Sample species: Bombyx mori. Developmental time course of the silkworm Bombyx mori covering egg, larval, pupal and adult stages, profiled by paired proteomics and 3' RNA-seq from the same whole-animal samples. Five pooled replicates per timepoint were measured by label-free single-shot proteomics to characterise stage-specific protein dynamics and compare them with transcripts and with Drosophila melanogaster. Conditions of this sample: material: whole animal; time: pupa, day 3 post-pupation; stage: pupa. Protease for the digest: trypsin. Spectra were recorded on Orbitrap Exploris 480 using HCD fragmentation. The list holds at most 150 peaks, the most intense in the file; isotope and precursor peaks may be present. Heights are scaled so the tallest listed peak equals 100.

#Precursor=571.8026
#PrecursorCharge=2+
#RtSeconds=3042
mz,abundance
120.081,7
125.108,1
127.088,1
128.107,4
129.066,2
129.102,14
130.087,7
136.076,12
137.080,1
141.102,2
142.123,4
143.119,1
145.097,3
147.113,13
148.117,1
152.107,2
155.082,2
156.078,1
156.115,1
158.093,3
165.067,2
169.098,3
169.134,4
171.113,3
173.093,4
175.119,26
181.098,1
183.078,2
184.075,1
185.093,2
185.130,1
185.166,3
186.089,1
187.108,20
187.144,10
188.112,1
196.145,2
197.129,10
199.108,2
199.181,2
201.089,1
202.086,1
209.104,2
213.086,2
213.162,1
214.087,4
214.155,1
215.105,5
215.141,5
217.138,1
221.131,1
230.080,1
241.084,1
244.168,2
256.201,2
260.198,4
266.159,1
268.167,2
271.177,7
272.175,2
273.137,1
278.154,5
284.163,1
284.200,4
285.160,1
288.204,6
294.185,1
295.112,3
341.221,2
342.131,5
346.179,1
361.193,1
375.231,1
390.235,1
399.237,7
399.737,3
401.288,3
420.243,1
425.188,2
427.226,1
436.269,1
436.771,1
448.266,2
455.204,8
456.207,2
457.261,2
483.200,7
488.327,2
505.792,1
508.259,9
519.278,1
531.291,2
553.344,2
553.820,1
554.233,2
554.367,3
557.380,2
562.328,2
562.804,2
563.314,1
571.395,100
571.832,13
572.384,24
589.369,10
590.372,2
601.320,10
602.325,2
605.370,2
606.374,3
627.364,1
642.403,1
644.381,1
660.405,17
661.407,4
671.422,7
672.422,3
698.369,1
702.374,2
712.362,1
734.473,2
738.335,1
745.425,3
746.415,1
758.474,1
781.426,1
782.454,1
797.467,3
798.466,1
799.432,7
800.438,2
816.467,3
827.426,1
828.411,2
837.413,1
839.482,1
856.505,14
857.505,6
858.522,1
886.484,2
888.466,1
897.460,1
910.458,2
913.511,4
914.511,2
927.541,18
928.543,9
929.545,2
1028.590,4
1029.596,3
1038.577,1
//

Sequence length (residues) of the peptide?
10 residues in total.

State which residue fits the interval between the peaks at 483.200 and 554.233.
The two peaks differ by 71.033; this matches alanine (A), residue mass 71.037.

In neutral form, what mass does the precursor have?
1141.591 Da, which is the difference m/z − 1.00728 multiplied by 2.

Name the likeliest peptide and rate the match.
[Gln->pyro-Glu]-QAYHATTVIR - secure, 99%

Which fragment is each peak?
175.119 y1+, 660.405 y6+, 136.076 imm. Y, 589.369 y5+, 455.204 a4+, 271.177 y2-NH3+, 399.237 y7++, 483.200 b4+, 288.204 y2+, 661.407 y6+ 13C, 797.467 y7+, 158.093 y1-NH3+, 399.737 y7++ 13C, 165.067 b2-H2O+, 590.372 y5+ 13C, 155.082 a2+, 456.207 a4+ 13C, 554.233 b5+, 183.078 b2+, 798.466 y7+ 13C, 390.235 y7-H2O++, 137.080 imm. Y 13C

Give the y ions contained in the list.
y1, y2, y5, y6 and y7.

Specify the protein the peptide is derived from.
Protein kinase domain-containing protein (101744568, A0A8R2AMK9), residues 328 to 337.

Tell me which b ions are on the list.
b2, b4 and b5.

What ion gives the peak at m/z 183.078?
The identity of the m/z 183.078 peak is b2+: the first 2 residues (QA), charge 1+.